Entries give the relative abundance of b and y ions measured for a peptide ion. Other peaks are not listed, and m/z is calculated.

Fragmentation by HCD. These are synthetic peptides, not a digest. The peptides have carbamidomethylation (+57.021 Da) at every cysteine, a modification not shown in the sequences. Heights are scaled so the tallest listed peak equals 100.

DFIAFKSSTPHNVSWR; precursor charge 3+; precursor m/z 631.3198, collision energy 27
m_z=175.119, ab=6.9, annotation=y1
m_z=263.103, ab=58.8, annotation=b2
m_z=361.198, ab=2.1, annotation=y2
m_z=376.187, ab=32.2, annotation=b3
m_z=399.704, ab=5.6, annotation=y6²⁺
m_z=447.224, ab=20.4, annotation=b4
m_z=448.230, ab=54.6, annotation=y3
m_z=448.729, ab=12.7, annotation=b8²⁺
m_z=498.754, ab=3.1, annotation=y8²⁺
m_z=499.253, ab=1.5, annotation=b9²⁺
m_z=542.270, ab=4.7, annotation=y9²⁺
m_z=547.299, ab=12.7, annotation=y4
m_z=585.786, ab=28.7, annotation=y10²⁺
m_z=594.292, ab=3.9, annotation=b5
m_z=616.309, ab=11.8, annotation=b11²⁺
m_z=649.834, ab=49.0, annotation=y11²⁺
m_z=661.342, ab=34.5, annotation=y5
m_z=673.330, ab=9.1, annotation=b12²⁺
m_z=722.865, ab=3.7, annotation=b13²⁺
m_z=723.368, ab=58.0, annotation=y12²⁺
m_z=758.886, ab=100.0, annotation=y13²⁺
m_z=766.381, ab=2.0, annotation=b14²⁺
m_z=798.401, ab=11.3, annotation=y6
m_z=815.428, ab=34.5, annotation=y14²⁺
m_z=895.453, ab=28.6, annotation=y7
m_z=896.451, ab=12.2, annotation=b8
m_z=996.501, ab=2.8, annotation=y8
m_z=997.499, ab=5.7, annotation=b9
m_z=1083.533, ab=5.5, annotation=y9
m_z=1170.565, ab=12.5, annotation=y10

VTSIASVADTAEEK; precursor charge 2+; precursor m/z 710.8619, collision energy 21
m_z=147.113, ab=11.2, annotation=y1
m_z=201.123, ab=36.3, annotation=b2
m_z=276.155, ab=5.2, annotation=y2
m_z=288.155, ab=8.0, annotation=b3
m_z=401.239, ab=17.6, annotation=b4
m_z=405.198, ab=7.4, annotation=y3
m_z=472.277, ab=26.9, annotation=b5
m_z=476.235, ab=3.2, annotation=y4
m_z=559.309, ab=9.2, annotation=b6
m_z=577.283, ab=4.8, annotation=y5
m_z=610.804, ab=21.1, annotation=y12²⁺
m_z=658.377, ab=9.1, annotation=b7
m_z=661.328, ab=11.9, annotation=y13²⁺
m_z=692.310, ab=29.3, annotation=y6
m_z=729.414, ab=4.8, annotation=b8
m_z=763.347, ab=75.2, annotation=y7
m_z=862.415, ab=22.5, annotation=y8
m_z=949.447, ab=70.4, annotation=y9
m_z=1020.484, ab=100.0, annotation=y10
m_z=1133.568, ab=10.1, annotation=y11
m_z=1220.600, ab=22.3, annotation=y12

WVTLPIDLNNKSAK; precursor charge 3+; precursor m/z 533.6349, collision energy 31
m_z=147.113, ab=6.6, annotation=y1
m_z=218.150, ab=2.3, annotation=y2
m_z=286.155, ab=8.9, annotation=b2
m_z=305.182, ab=3.9, annotation=y3
m_z=387.203, ab=2.4, annotation=b3
m_z=387.727, ab=6.4, annotation=y7²⁺
m_z=445.241, ab=2.0, annotation=y8²⁺
m_z=500.287, ab=1.4, annotation=b4
m_z=501.783, ab=1.8, annotation=y9²⁺
m_z=547.320, ab=3.2, annotation=y5
m_z=550.309, ab=100.0, annotation=y10²⁺
m_z=606.851, ab=11.2, annotation=y11²⁺
m_z=657.375, ab=14.3, annotation=y12²⁺
m_z=661.363, ab=6.6, annotation=y6
m_z=706.909, ab=6.7, annotation=y13²⁺
m_z=726.896, ab=0.9, annotation=b13²⁺
m_z=774.447, ab=4.6, annotation=y7
m_z=889.474, ab=15.8, annotation=y8
m_z=1002.558, ab=4.4, annotation=y9
m_z=1099.611, ab=17.8, annotation=y10

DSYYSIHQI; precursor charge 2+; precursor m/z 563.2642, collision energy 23
m_z=132.102, ab=5.7, annotation=y1
m_z=203.066, ab=23.3, annotation=b2
m_z=260.160, ab=5.0, annotation=y2
m_z=366.130, ab=34.0, annotation=b3
m_z=380.703, ab=5.4, annotation=y6²⁺
m_z=397.219, ab=27.9, annotation=y3
m_z=462.235, ab=34.4, annotation=y7²⁺
m_z=510.303, ab=13.2, annotation=y4
m_z=597.336, ab=80.7, annotation=y5
m_z=760.399, ab=100.0, annotation=y6
m_z=923.462, ab=43.9, annotation=y7

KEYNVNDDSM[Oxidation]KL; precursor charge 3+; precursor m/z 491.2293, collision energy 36
m_z=132.102, ab=18.9, annotation=y1
m_z=247.636, ab=3.8, annotation=y4²⁺
m_z=258.145, ab=20.0, annotation=b2
m_z=260.197, ab=100.0, annotation=y2
m_z=268.129, ab=17.2, annotation=b4²⁺
m_z=407.232, ab=29.4, annotation=y3
m_z=421.208, ab=59.7, annotation=b3
m_z=432.198, ab=4.0, annotation=b7²⁺
m_z=494.264, ab=65.8, annotation=y4
m_z=535.251, ab=80.1, annotation=b4
m_z=609.291, ab=31.3, annotation=y5
m_z=634.320, ab=58.6, annotation=b5
m_z=724.318, ab=39.6, annotation=y6
m_z=748.362, ab=5.0, annotation=b6
m_z=838.361, ab=22.7, annotation=y7
m_z=863.389, ab=3.5, annotation=b7

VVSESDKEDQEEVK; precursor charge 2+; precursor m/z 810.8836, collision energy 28
m_z=147.113, ab=18.1, annotation=y1
m_z=199.144, ab=23.6, annotation=b2
m_z=246.181, ab=23.1, annotation=y2
m_z=375.224, ab=5.6, annotation=y3
m_z=415.219, ab=3.4, annotation=b4
m_z=603.778, ab=10.5, annotation=y10²⁺
m_z=617.278, ab=6.0, annotation=b6
m_z=623.775, ab=7.5, annotation=b11²⁺
m_z=632.325, ab=16.6, annotation=y5
m_z=668.299, ab=9.6, annotation=y11²⁺
m_z=688.297, ab=13.3, annotation=b12²⁺
m_z=711.815, ab=100.0, annotation=y12²⁺
m_z=747.352, ab=10.0, annotation=y6
m_z=761.349, ab=18.7, annotation=y13²⁺
m_z=874.415, ab=3.2, annotation=b8
m_z=876.395, ab=13.9, annotation=y7
m_z=989.442, ab=16.4, annotation=b9
m_z=1004.490, ab=11.7, annotation=y8
m_z=1119.516, ab=9.6, annotation=y9
m_z=1206.548, ab=20.3, annotation=y10
m_z=1246.543, ab=6.5, annotation=b11
m_z=1335.591, ab=7.1, annotation=y11
m_z=1375.586, ab=19.0, annotation=b12
m_z=1422.623, ab=27.4, annotation=y12
m_z=1474.654, ab=10.8, annotation=b13

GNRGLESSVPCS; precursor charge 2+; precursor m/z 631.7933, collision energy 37
m_z=106.050, ab=0.7, annotation=y1
m_z=266.081, ab=50.5, annotation=y2
m_z=328.173, ab=4.8, annotation=b3
m_z=363.133, ab=100.0, annotation=y3
m_z=385.194, ab=0.6, annotation=b4
m_z=401.196, ab=1.8, annotation=b8²⁺
m_z=462.202, ab=0.6, annotation=y4
m_z=498.278, ab=1.8, annotation=b5
m_z=627.321, ab=9.9, annotation=b6
m_z=714.353, ab=3.2, annotation=b7
m_z=801.385, ab=40.4, annotation=b8
m_z=900.453, ab=39.2, annotation=b9

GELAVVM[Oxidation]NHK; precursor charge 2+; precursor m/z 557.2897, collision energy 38
m_z=147.113, ab=25.9, annotation=y1
m_z=187.071, ab=100.0, annotation=b2
m_z=284.172, ab=24.4, annotation=y2
m_z=300.155, ab=79.4, annotation=b3
m_z=322.663, ab=8.5, annotation=y5²⁺
m_z=371.193, ab=21.5, annotation=b4
m_z=372.197, ab=18.7, annotation=y6²⁺
m_z=398.215, ab=28.4, annotation=y3
m_z=407.716, ab=15.1, annotation=y7²⁺
m_z=470.261, ab=6.8, annotation=b5
m_z=545.250, ab=40.7, annotation=y4
m_z=644.318, ab=71.7, annotation=y5
m_z=743.387, ab=55.0, annotation=y6
m_z=814.424, ab=52.5, annotation=y7
m_z=927.508, ab=12.6, annotation=y8

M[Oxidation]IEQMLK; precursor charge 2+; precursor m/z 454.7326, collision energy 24
m_z=147.113, ab=33.9, annotation=y1
m_z=260.197, ab=17.2, annotation=y2
m_z=261.127, ab=18.4, annotation=b2
m_z=324.673, ab=1.3, annotation=y5²⁺
m_z=381.215, ab=0.6, annotation=y6²⁺
m_z=390.169, ab=9.0, annotation=b3
m_z=391.237, ab=10.3, annotation=y3
m_z=518.228, ab=5.2, annotation=b4
m_z=519.296, ab=17.7, annotation=y4
m_z=648.339, ab=100.0, annotation=y5
m_z=649.268, ab=9.2, annotation=b5
m_z=761.423, ab=17.9, annotation=y6
m_z=762.352, ab=3.6, annotation=b6

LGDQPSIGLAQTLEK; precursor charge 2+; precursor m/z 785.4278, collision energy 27
m_z=147.113, ab=4.1, annotation=y1
m_z=171.113, ab=4.3, annotation=b2
m_z=276.155, ab=4.8, annotation=y2
m_z=286.140, ab=11.5, annotation=b3
m_z=389.239, ab=3.2, annotation=y3
m_z=414.198, ab=40.4, annotation=b4
m_z=486.790, ab=0.4, annotation=y9²⁺
m_z=490.287, ab=6.4, annotation=y4
m_z=511.251, ab=2.8, annotation=b5
m_z=530.306, ab=0.4, annotation=y10²⁺
m_z=578.832, ab=18.5, annotation=y11²⁺
m_z=598.283, ab=3.7, annotation=b6
m_z=618.346, ab=5.3, annotation=y5
m_z=642.862, ab=3.9, annotation=y12²⁺
m_z=689.383, ab=14.3, annotation=y6
m_z=700.375, ab=0.8, annotation=y13²⁺
m_z=711.367, ab=6.6, annotation=b7
m_z=728.886, ab=1.2, annotation=y14²⁺
m_z=802.467, ab=5.6, annotation=y7
m_z=859.488, ab=50.0, annotation=y8
m_z=881.473, ab=2.7, annotation=b9
m_z=952.510, ab=1.2, annotation=b10
m_z=972.572, ab=8.4, annotation=y9
m_z=1059.604, ab=12.1, annotation=y10
m_z=1080.568, ab=1.3, annotation=b11
m_z=1156.657, ab=100.0, annotation=y11
m_z=1181.616, ab=1.1, annotation=b12
m_z=1284.716, ab=0.6, annotation=y12
m_z=1294.700, ab=1.0, annotation=b13
m_z=1399.743, ab=0.6, annotation=y13
m_z=1423.743, ab=1.1, annotation=b14
m_z=1456.764, ab=1.1, annotation=y14

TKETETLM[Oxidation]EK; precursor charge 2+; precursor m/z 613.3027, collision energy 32
m_z=147.113, ab=30.5, annotation=y1
m_z=230.150, ab=79.6, annotation=b2
m_z=276.155, ab=12.7, annotation=y2
m_z=359.193, ab=60.3, annotation=b3
m_z=423.191, ab=19.1, annotation=y3
m_z=460.240, ab=7.7, annotation=b4
m_z=536.275, ab=7.3, annotation=y4
m_z=562.779, ab=31.5, annotation=y9²⁺
m_z=589.283, ab=8.3, annotation=b5
m_z=637.323, ab=25.8, annotation=y5
m_z=766.365, ab=16.3, annotation=y6
m_z=803.415, ab=28.7, annotation=b7
m_z=867.413, ab=53.0, annotation=y7
m_z=996.455, ab=100.0, annotation=y8
m_z=1079.493, ab=7.5, annotation=b9

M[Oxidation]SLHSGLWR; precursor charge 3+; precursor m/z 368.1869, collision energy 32
m_z=175.119, ab=59.6, annotation=y1
m_z=235.075, ab=2.3, annotation=b2
m_z=237.645, ab=4.2, annotation=y3²⁺
m_z=266.156, ab=1.4, annotation=y4²⁺
m_z=348.159, ab=13.9, annotation=b3
m_z=361.198, ab=100.0, annotation=y2
m_z=378.201, ab=37.5, annotation=y6²⁺
m_z=434.743, ab=4.6, annotation=y7²⁺
m_z=474.282, ab=13.1, annotation=y3
m_z=478.259, ab=2.2, annotation=y8²⁺
m_z=531.304, ab=40.6, annotation=y4
m_z=618.336, ab=99.8, annotation=y5
m_z=755.395, ab=11.9, annotation=y6

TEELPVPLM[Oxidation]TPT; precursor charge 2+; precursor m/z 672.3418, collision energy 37
m_z=217.118, ab=100.0, annotation=y2
m_z=231.098, ab=89.2, annotation=b2
m_z=318.166, ab=14.4, annotation=y3
m_z=360.140, ab=84.2, annotation=b3
m_z=473.224, ab=12.4, annotation=b4
m_z=570.277, ab=7.6, annotation=b5
m_z=669.345, ab=4.3, annotation=b6
m_z=675.338, ab=20.9, annotation=y6
m_z=871.459, ab=4.0, annotation=y8